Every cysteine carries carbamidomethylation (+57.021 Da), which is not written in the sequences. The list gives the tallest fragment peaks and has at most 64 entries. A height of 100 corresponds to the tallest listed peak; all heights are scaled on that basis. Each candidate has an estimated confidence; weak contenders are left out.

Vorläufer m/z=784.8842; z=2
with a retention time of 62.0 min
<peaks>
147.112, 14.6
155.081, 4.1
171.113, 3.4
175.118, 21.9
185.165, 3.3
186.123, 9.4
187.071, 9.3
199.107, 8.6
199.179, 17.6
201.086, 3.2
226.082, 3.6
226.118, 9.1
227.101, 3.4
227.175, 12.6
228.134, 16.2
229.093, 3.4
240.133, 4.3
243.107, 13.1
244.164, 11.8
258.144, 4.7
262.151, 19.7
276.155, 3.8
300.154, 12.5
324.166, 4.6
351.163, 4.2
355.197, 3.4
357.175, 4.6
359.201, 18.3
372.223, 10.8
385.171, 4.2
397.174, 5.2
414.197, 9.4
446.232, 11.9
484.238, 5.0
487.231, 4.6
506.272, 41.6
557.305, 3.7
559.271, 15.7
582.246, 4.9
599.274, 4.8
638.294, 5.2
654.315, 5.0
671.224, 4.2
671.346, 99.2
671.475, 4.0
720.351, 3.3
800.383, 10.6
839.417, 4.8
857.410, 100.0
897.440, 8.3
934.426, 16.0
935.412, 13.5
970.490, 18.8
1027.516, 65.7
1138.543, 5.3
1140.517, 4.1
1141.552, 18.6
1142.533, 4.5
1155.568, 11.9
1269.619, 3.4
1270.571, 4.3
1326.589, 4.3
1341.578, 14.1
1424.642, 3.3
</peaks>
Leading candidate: ADLNQGIGEPQSPSR (99%)
PTMs: none
Formula: C64H105N21O25
Precursor error: -3.3 ppm
Intensity explained: 62%
Protein's organism: Homo sapiens
Order not fixed by the main ion series: A1-D2, P10-Q11
Peak annotations: internal GI = 171.11, y1 = 175.12, b2 = 187.07, internal EP-CO = 199.11, internal PQ = 226.12, internal EP = 227.10, internal LN = 228.13, internal NQ = 243.11, y2 = 262.15, b3 = 300.15, internal GIGE = 357.18, y3 = 359.20, b4-NH3 = 397.17, b4 = 414.20, y4 = 446.23, b6-NH3 = 582.25, b6 = 599.27, y6-NH3 = 654.32, y6 = 671.35, y7 = 800.38, y8 = 857.41, y9 = 970.49, y10 = 1027.52, y11-NH3 = 1138.54, y11 = 1155.57, y12 = 1269.62

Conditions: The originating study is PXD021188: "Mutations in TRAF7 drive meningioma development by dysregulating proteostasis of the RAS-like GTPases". The sample is from Homo sapiens. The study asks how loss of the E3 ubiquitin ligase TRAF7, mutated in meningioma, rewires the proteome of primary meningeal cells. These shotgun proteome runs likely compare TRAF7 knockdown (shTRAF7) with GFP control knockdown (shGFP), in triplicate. Proteolytic enzyme: trypsin. Measurements were performed with Q Exactive HF as the instrument.